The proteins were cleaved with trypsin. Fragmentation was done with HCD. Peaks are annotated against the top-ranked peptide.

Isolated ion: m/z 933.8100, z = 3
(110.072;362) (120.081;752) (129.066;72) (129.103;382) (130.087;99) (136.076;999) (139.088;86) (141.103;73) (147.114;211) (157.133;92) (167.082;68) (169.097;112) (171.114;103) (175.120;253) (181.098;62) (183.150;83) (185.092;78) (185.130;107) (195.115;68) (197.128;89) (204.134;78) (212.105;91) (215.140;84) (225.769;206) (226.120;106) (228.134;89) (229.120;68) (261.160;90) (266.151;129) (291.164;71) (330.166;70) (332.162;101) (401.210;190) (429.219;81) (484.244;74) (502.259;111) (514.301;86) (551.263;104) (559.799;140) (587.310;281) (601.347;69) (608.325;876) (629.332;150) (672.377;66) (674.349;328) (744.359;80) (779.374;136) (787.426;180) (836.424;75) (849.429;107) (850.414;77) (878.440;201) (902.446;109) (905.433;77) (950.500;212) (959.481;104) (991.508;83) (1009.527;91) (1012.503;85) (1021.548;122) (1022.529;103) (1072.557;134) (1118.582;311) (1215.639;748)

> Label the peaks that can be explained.
147.114  y1
204.134  y2
291.164  y3
587.310  y6
674.349  y7
787.426  y8
950.500  y9
1021.548  y10
1118.582  y11
559.799  y11^2
1215.639  y12
608.325  y12^2
185.130  b2
401.210  b4
902.446  b9
1072.557  b11
129.103  y1-18
130.087  y1-17
502.259  y10-18^2
991.508  y19-17^2
157.133  a2
141.103  int PA-28
167.082  int SP-18
169.097  int PA
171.114  int LG
185.092  int SP
195.115  int PP
197.128  int IT-18
215.140  int IT
226.120  int PQ
229.120  int DI
266.151  int PPA
330.166  int TDI
332.162  int PAY
629.332  int PPAYLS
120.081  F immonium
136.076  Y immonium

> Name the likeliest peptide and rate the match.
LATDITADTLGFTTYPPAYLSPQASGK
Reliability: near certain

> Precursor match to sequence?
The mass error is +2.4 ppm, as the calculated m/z is 933.8078.

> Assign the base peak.
The peak at m/z 136.076 is the ion Y immonium, which here means the immonium ion of tyrosine.